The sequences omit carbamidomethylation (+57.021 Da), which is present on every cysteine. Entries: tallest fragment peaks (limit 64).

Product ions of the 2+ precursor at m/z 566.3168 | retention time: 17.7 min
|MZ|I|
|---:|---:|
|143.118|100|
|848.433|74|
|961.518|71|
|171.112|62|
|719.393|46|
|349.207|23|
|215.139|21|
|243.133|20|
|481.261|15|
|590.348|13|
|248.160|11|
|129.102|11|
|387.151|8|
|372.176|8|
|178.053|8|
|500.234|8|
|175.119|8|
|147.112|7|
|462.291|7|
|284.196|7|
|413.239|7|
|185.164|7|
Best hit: AVIEEQITTK 0.99
Mods: none | Theoretical neutral mass: 1130.6183 Da | Precursor error: +0.7 ppm | Intensity explained: 96% | Cleavages seen: 8 of 9 | Observed mass: 1130.619 Da | Cleavage: one end was not made by the enzyme
Explained peaks: y(1)-H2O = 129.102; a(2) = 143.118; y(1) = 147.112; b(2) = 171.112; IT internal = 215.139; IE internal = 243.133; y(2) = 248.160; b(3) = 284.196; y(3) = 349.207; IEE internal = 372.176; EEQ internal = 387.151; b(4) = 413.239; y(4) = 462.291; y(8)++ = 481.261; IEEQ internal = 500.234; y(5) = 590.348; y(6) = 719.393; y(7) = 848.433; y(8) = 961.518

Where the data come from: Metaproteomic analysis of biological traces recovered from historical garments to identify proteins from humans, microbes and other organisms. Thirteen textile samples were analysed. Conditions of this sample: material: biological traces on historical clothing; extract: SDS-PAGE single band, trypsin digest. Peptides were generated by digestion with trypsin. The instrument was Orbitrap Astral.